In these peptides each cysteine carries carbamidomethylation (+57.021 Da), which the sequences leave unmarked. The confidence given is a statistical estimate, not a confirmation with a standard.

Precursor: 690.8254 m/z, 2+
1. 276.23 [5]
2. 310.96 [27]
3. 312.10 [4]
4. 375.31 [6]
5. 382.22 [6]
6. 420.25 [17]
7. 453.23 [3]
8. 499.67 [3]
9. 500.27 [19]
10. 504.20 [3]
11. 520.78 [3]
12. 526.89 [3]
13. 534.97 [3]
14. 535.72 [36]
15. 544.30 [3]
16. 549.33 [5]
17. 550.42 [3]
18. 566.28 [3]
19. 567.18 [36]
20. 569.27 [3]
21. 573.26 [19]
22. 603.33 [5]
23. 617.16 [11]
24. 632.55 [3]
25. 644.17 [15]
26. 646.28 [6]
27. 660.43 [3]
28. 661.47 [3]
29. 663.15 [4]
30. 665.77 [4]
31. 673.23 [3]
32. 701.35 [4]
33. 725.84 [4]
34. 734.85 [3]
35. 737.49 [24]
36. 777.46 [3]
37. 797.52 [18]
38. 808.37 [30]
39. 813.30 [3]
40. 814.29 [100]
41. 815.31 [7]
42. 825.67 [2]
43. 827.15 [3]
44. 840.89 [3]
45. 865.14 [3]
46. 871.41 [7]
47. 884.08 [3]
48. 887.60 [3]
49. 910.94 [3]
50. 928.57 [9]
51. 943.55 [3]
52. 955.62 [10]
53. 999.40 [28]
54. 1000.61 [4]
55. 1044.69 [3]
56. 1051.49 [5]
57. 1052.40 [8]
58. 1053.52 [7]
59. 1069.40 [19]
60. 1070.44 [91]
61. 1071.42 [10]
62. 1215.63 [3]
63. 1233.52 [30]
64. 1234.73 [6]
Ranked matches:
1) DPVNFAGIGGAAYE (prob. 0.99)
Modified residues: none; Calculated monoisotopic mass: 1379.6357 Da; Precursor mass error: +0.4 ppm; Intensity explained: 70%; Bond coverage: 11 of 13; Taxon: Schizosaccharomyces pombe; Cleavage: one end was not made by the enzyme; Order taken from the database: D1-V3
Annotation: 310.96: y2 | 382.22: y3 | 453.23: y4 | 567.18: y6 | 573.26: b5 | 644.17: b6 | 673.23: a7 | 701.35: b7 | 737.49: y8 | 797.52: b8-NH3 | 808.37: y9 | 814.29: b8 | 815.31: b8 13C | 871.41: b9 | 928.57: b10 | 955.62: y10 | 999.40: b11 | 1051.49: y11-H2O | 1069.40: y11 | 1070.44: b12 | 1071.42: b12 13C | 1215.63: b13-H2O | 1233.52: b13

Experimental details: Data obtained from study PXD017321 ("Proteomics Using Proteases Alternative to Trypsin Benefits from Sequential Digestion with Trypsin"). Taxon: Schizosaccharomyces pombe OY26. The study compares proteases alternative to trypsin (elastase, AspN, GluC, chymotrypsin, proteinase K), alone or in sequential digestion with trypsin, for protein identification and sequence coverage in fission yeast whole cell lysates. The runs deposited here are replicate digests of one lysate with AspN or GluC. Sample conditions: strain: oy26; material: whole cell lysate; extract: in-gel digest with GluC. Proteolysis was carried out with Glu-C. Fragmentation: CID; instrument: LTQ Orbitrap Elite. Fragments were measured at unit resolution, so match them within 0.5 m/z.